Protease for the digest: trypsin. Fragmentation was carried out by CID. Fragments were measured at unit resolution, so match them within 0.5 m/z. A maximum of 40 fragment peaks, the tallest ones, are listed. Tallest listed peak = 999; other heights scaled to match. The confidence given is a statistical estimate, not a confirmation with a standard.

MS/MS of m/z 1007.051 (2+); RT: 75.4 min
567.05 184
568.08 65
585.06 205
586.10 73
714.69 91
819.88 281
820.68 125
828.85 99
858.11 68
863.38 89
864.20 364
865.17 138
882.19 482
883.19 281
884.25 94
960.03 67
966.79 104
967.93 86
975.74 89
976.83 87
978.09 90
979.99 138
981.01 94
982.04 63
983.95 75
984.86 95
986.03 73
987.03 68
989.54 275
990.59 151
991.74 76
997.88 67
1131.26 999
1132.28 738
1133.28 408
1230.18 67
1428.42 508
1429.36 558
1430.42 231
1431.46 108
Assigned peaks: 1131.26 [y11] | 1428.42 [y14 +PTV] | 714.69 [y14(2+)] | 819.88 [y16(2+) +PL] | 863.38 [y17(2+) +S] | 585.06 [b6] | 882.19 [b9 +PTV] | 567.05 [b6-H2O] | 864.20 [b9-H2O] | 997.88 [prec-H2O(2+)] | 568.08 [b6-H2O isotope] | 586.10 [b6 isotope] | 865.17 [b9-H2O isotope] | 883.19 [b9 isotope] | 1132.28 [y11 isotope]
Proposed sequence: ATDSPLPTVPGYDVAGLVIK (good)
Mods: none; Precursor neutral mass: 2012.087 Da; Residues whose order the peaks leave open: A1-D3, P5-L6, P7-V9, P10-K20